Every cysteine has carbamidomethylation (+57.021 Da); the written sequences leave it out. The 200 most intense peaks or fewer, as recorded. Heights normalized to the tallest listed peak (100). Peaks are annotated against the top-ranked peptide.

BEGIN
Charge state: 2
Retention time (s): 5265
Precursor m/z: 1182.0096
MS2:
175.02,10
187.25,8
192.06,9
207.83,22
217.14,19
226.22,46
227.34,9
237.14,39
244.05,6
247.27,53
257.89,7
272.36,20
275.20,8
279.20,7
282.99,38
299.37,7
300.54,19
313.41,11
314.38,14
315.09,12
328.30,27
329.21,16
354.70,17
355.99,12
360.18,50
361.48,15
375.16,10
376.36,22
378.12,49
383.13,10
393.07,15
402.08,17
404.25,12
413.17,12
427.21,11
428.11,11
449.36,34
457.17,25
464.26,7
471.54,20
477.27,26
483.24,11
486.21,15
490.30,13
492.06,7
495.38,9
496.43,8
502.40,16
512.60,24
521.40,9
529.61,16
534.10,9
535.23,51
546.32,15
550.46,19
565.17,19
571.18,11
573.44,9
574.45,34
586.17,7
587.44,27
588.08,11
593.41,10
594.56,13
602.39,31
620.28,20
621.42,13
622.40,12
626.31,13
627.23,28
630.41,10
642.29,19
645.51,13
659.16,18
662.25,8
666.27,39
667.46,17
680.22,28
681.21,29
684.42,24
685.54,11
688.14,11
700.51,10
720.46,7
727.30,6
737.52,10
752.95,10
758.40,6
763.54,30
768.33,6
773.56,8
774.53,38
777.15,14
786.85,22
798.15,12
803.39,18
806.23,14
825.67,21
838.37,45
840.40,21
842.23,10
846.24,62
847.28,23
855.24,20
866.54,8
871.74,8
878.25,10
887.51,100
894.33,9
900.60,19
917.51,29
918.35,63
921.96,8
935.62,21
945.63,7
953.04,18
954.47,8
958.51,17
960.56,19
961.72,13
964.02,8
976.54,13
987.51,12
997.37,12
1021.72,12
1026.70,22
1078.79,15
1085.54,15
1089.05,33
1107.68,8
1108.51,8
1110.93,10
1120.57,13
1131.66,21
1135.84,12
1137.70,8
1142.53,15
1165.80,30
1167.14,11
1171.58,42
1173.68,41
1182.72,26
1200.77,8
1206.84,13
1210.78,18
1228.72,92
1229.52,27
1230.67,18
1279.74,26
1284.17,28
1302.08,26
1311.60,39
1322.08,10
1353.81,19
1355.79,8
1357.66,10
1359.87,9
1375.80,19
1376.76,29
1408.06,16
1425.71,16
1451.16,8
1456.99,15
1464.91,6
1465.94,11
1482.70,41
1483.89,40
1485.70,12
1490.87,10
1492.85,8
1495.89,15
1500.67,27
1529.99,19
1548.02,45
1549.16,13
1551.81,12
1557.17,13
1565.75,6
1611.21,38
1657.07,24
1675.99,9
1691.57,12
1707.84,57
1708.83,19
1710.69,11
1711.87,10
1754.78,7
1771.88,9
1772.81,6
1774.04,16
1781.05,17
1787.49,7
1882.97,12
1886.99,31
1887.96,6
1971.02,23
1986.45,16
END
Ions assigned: 1228.72 is y12, 535.23 is y5, 360.18 is b3-H2O, 378.12 is b3, 838.37 is y8, 1171.58 is y11, 237.14 is a2, 666.27 is y6, 449.36 is a4, 1886.99 is y18, 1279.74 is b12, 477.27 is b4, 960.56 is a9, 667.46 is y6 13C, 393.07 is y3, 175.02 is y1, 375.16 is y3-H2O, 1771.88 is y17, 1754.78 is y17-NH3, 464.26 is y4, 586.17 is y11^2, 1565.75 is b15-NH3, 1887.96 is y18 13C, 1772.81 is y17 13C
Ranked matches:
- YTLVDPQGNFGSMDGDMAAAM[Oxidation]R 98%
Theoretical neutral mass: 2362.0028 Da
Precursor mass error: +0.8 ppm
Bond coverage: 12 of 21
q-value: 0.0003
Protein match: DNA gyrase subunit A (gyrA, Q9RT53)
Location: 96-117
Stretches of unproven order: Y1-L3, P6-F10, M13-D14, G15-D16, A20-M21

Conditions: Organism of origin: Deinococcus radiodurans R1 = ATCC 13939 = DSM 20539. Lysates were pulled down with biotinylated 8-oxoG or unmodified 24-mer RNA on streptavidin beads and eluted with high salt. The eluate was run briefly into SDS-PAGE and digested with trypsin in-gel. LC-MS/MS on Orbitrap, with Sequest HT spectral counting. Sample conditions: strain: R1 (ATCC 13939); material: whole-cell lysate; genotype: wild type; treatment: 8-oxoG-modified RNA bait; medium: TGY; time: harvested at OD600 0.8; extract: RNA affinity pull-down eluate. Peptides were generated by digestion with trypsin. Frag. method: HCD. Fragment m/z values are accurate only to about 0.5.